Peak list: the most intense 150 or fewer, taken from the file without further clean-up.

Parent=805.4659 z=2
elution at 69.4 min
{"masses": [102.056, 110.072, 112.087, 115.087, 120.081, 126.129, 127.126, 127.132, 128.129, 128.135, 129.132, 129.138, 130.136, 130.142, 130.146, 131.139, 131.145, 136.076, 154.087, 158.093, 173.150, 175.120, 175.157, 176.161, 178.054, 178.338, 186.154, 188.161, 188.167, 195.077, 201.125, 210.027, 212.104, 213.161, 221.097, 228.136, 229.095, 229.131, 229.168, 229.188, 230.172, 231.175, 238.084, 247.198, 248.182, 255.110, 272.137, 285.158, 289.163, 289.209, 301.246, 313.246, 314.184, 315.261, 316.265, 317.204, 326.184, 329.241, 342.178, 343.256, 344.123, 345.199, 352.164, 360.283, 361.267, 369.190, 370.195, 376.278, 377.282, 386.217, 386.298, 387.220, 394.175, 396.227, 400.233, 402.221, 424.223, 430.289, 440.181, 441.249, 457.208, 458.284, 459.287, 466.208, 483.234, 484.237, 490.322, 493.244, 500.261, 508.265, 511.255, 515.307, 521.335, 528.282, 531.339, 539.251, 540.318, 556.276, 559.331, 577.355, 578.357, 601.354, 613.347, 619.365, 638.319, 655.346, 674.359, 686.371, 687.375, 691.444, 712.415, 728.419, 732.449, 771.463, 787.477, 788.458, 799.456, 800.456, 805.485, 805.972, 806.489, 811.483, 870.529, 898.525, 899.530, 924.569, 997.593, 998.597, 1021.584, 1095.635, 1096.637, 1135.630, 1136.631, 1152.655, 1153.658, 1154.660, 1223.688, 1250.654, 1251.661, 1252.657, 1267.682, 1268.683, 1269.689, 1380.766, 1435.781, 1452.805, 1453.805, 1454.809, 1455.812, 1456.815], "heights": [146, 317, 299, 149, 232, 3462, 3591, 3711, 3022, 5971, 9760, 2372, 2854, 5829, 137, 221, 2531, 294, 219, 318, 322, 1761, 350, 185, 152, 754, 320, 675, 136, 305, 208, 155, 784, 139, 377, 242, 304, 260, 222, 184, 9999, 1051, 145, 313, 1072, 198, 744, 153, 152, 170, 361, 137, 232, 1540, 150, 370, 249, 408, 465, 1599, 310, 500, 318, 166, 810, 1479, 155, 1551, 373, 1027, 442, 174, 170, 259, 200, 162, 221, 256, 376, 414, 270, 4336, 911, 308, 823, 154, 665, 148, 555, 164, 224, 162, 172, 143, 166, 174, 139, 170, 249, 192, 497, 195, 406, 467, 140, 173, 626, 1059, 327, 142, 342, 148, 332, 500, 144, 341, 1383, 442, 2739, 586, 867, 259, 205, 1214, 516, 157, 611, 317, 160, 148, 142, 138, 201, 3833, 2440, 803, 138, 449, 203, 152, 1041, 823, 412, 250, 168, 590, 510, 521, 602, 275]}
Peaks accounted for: imm. R-NH3 = 112.087, reporter = 126.129, reporter = 127.126, reporter = 127.132, reporter = 128.129, reporter = 128.135, reporter = 129.132, reporter = 129.138, reporter = 130.136, reporter = 130.142, reporter = 130.146, reporter = 131.139, reporter = 131.145, y1-NH3+ = 158.093, y1+ = 175.120, internal NP = 212.104, internal LV = 213.161, internal NL = 228.136, internal GGN = 229.095, cleaved tag = 230.172, cleaved tag M+1 = 231.175, y2-NH3+ = 272.137, internal GNL = 285.158, y2+ = 289.163, a1+ = 315.261, a1+ M+1 = 316.265, internal GGNL = 342.178, b1+ = 343.256, internal N[+0.9840]GGN = 344.123, y3-NH3+ = 369.190, y3-NH3+ M+1 = 370.195, y3+ = 386.217, y3+ M+1 = 387.220, a2+ = 430.289, b2+ = 458.284, b2+ M+1 = 459.287, y4-NH3+ = 483.234, y4-NH3+ M+1 = 484.237, y4+ = 500.261, b3+ = 515.307, y5+ = 613.347, b5+ = 686.371, b5+ M+1 = 687.375, y6+ = 712.415, a6+ = 771.463, b6+ = 799.456, b6+ M+1 = 800.456, y7+ = 811.483, a7+ = 870.529, b7+ = 898.525, b7+ M+1 = 899.530, y8+ = 924.569, b8+ = 997.593, b8+ M+1 = 998.597, y9-NH3+ = 1021.584, y10+ = 1095.635, y10+ M+1 = 1096.637, y11-NH3+ = 1135.630, y11+ = 1152.655, y11+ M+1 = 1153.658, y11+ M+2 = 1154.660, y12-NH3+ = 1250.654, y12-NH3+ M+1 = 1251.661, y12-NH3+ M+2 = 1252.657, y12+ = 1267.682, y12+ M+1 = 1268.683, y12+ M+2 = 1269.689
Top hit: [+229.1629]-LN[+0.9840]GGNLVVINPNR (very strong, 99%)
Modifications: a TMT 6/10/11-plex tag on the N-terminus and deamidation on N2; Chemical formula: C67[13C]4H121N20[15N]O21; Calculated monoisotopic mass: 1608.9150 Da; Precursor error: +1.4 ppm; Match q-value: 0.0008; Protein match: Contactin-3 (CNTN3, Q9P232); Position in protein: 79-91; Measured neutral mass: 1608.917 Da

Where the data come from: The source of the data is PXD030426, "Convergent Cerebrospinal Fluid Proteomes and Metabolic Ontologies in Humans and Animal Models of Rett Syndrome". Species in the dataset: Homo sapiens and Rattus norvegicus. Peptides were produced with trypsin as the protease. Instrument: Orbitrap Fusion Lumos; fragmentation: HCD.